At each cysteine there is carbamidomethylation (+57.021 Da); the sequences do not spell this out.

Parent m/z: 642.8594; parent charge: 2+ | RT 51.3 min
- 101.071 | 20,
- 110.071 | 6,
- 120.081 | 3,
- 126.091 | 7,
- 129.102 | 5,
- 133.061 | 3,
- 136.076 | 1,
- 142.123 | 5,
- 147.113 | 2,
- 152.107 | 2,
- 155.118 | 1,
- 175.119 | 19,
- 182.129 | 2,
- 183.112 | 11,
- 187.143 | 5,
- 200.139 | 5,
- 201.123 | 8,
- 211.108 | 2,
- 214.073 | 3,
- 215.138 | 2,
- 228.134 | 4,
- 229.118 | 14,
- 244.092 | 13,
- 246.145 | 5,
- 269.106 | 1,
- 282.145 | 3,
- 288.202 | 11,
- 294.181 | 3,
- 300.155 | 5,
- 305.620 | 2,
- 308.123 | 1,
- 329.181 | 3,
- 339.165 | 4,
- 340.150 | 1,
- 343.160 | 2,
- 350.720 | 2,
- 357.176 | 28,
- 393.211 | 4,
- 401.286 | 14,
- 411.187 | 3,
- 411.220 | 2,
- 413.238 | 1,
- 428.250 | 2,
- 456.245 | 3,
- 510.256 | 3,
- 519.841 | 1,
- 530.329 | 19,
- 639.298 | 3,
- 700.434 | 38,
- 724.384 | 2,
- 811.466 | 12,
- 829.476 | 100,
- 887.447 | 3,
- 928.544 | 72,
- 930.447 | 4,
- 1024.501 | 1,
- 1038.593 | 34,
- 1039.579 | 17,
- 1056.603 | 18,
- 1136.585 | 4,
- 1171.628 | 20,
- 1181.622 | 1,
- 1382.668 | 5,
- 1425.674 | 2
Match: LDQVEK(ac)ELLR
Confidence: 0.99
Mods: acetylation on K6; Molecular formula: C56H97N15O19; Calculated monoisotopic mass: 1283.7085 Da; Precursor error: -3.3 ppm; Bond coverage: 9 of 9; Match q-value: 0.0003; Protein: ATP synthase peripheral stalk subunit OSCP, mitochondrial (Atp5po, Q9DB20); Residues: 55-64; Organism: Mus musculus; Observed mass: 1283.704 Da
Peak labels:
175.12: y1+
288.20: y2+
401.29: y3+
530.33: y4+
700.43: y5+
350.72: y5++
829.48: y6+
928.54: y7+
1056.60: y8+
1171.63: y9+
229.12: b2+
357.18: b3+
456.25: b4+
811.47: y6-H2O+
1038.59: y8-H2O+
1039.58: y8-NH3+
211.11: b2-H2O+
339.17: b3-H2O+
340.15: b3-NH3+
201.12: a2+
329.18: a3+
428.25: a4+
200.14: int. QV-CO
228.13: int. QV
244.09: int. DQ
282.15: int. EK(ac)-H2O
300.16: int. EK(ac)
343.16: int. DQV
413.24: int. K(ac)EL
101.07: imm. Q
126.09: imm. K(ac)-NH3

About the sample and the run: organism=Mus musculus. Experimental condition: genotype: PABPN1 knockdown (shRNA); extract: acetyl-lysine peptide enrichment. The proteins were cleaved with trypsin. The instrument in this experiment was Q Exactive.